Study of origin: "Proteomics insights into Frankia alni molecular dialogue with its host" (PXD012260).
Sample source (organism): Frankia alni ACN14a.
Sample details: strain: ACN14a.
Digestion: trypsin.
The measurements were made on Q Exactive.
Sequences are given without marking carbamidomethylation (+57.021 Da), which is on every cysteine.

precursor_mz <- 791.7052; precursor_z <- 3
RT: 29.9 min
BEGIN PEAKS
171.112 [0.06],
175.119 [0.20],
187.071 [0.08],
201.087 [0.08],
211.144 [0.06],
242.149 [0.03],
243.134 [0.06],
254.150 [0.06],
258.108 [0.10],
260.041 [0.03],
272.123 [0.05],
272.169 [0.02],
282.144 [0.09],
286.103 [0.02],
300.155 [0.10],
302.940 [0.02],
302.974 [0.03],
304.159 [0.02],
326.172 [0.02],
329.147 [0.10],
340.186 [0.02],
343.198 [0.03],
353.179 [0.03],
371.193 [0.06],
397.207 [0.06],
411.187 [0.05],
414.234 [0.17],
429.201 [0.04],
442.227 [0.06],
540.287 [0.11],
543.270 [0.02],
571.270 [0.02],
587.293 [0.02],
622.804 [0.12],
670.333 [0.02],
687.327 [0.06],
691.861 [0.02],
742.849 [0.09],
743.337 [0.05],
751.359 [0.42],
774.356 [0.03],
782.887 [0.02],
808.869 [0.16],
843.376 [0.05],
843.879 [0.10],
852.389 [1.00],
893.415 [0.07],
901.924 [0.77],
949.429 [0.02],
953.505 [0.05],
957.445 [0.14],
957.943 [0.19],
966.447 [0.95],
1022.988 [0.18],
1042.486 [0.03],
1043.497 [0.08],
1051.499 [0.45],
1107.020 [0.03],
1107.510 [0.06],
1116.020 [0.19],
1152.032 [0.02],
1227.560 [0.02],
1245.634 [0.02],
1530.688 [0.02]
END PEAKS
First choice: AAEGLEVSDQEAANYREHVER
Certainty: 99%
Calculated mass: 2372.0993 Da
Precursor error: -2.3 ppm
Intensity explained: 88%
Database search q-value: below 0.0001
From protein: Uncharacterized protein (FRAAL6742, Q0RB23)
Residues: 49-69
Protein's organism: Frankia alni
Observed mass: 2372.094 Da
Stretches of unproven order: A13-E17, H18-V19
Annotation: 171.11 -> internal-GL, 175.12 -> y1+, 187.07 -> internal-EG, 201.09 -> internal-AE, 243.13 -> internal-LE, 258.11 -> internal-QE, 272.12 -> b3+, 282.14 -> internal-EGL-H2O, 300.16 -> internal-EGL, 304.16 -> y2+, 329.15 -> b4+, 371.19 -> internal-AEGL, 414.23 -> a5+, 442.23 -> b5+, 540.29 -> y4+, 571.27 -> b6+, 587.29 -> y9++, 622.80 -> y10++, 670.33 -> b7+, 687.33 -> y11++, 742.85 -> y12-NH3++, 751.36 -> y12++, 808.87 -> y13++, 843.38 -> y14-H2O++, 843.88 -> b16-H2O++, 852.39 -> y14++, 893.42 -> y15-NH3++, 901.92 -> y15++, 957.45 -> y16-H2O++, 957.94 -> y16-NH3++, 966.45 -> y16++, 1022.99 -> y17++, 1042.49 -> y18-H2O++, 1051.50 -> y18++, 1107.02 -> y19-H2O++, 1107.51 -> y19-NH3++, 1116.02 -> y19++, 1530.69 -> b15-H2O+